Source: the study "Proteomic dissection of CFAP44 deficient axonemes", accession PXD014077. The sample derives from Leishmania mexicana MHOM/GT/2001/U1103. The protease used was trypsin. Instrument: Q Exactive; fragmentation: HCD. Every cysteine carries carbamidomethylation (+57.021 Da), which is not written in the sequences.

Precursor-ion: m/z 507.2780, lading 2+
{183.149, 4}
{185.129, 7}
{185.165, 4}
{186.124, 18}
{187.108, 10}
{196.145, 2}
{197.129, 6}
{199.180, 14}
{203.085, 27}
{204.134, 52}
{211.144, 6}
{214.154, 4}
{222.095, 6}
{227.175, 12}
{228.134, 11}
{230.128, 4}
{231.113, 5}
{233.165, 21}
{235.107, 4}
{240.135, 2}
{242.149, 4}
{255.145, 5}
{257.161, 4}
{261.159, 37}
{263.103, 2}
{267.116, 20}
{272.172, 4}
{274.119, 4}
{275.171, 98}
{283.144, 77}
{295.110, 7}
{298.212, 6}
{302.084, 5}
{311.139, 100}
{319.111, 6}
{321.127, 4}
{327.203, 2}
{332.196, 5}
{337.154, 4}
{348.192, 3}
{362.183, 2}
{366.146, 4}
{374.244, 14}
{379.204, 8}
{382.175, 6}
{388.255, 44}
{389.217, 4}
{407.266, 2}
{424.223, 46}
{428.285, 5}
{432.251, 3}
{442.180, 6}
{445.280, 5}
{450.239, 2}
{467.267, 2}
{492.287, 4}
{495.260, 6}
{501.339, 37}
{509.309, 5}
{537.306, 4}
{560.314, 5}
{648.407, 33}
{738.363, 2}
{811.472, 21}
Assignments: 204.134 (y2), 275.171 (y3), 388.255 (y4), 501.339 (y5), 648.407 (y6), 811.472 (y7), 203.085 (b2), 366.146 (b3), 186.124 (y2-H2O), 187.108 (y2-NH3), 257.161 (y3-H2O), 242.149 (int. IAG), 298.212 (int. LIA), 374.244 (int. FLI), 424.223 (int. YFL), 442.180 (int. MYF), 445.280 (int. FLIA), 537.306 (int. YFLI)
Matches:
- AMYFLIAGK 0.99
PTMs: none | Chemical formula: C49H76N10O11S | Precursor error: -0.1 ppm | Share of listed intensity explained: 49% | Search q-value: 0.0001 | Protein match: Cyclic nucleotide-binding domain-containing protein (LMXM_27_1480, E9AZ52) | Residues: 377-385 | Neutral mass: 1012.541 Da